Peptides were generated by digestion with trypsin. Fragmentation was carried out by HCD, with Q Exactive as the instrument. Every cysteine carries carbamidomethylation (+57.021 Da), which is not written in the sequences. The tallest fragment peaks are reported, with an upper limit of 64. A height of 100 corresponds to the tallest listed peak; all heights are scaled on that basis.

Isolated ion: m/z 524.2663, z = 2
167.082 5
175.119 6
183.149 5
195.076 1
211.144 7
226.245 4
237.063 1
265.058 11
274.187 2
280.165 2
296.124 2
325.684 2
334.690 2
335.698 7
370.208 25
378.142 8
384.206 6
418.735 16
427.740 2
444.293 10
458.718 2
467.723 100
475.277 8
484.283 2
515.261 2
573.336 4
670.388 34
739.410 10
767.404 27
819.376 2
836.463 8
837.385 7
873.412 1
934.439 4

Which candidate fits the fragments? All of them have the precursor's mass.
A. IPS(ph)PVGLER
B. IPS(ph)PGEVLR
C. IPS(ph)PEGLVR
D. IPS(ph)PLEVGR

C - IPS(ph)PEGLVR. Ion types: b and y; matched: 10 for A, 10 for B, 12 for C and 10 for D.

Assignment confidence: 0.99
Explained peaks: y1 at 175.119; a2 at 183.149; b2 at 211.144; internal-PS(ph)-CO at 237.063; internal-PS(ph) at 265.058; y2 at 274.187; b3-H3PO4 at 280.165; y6(2+) at 335.698; y7-H3PO4(2+) at 370.208; b3 at 378.142; y8-H3PO4(2+) at 418.735; y4 at 444.293; y8-H2O(2+) at 458.718; y8(2+) at 467.723; parent-H3PO4(2+) at 475.277; parent-H2O(2+) at 515.261; y5 at 573.336; y6 at 670.388; y7-H3PO4 at 739.410; y7-H2O at 819.376; y8-H3PO4 at 836.463; y7 at 837.385; b8 at 873.412; y8 at 934.439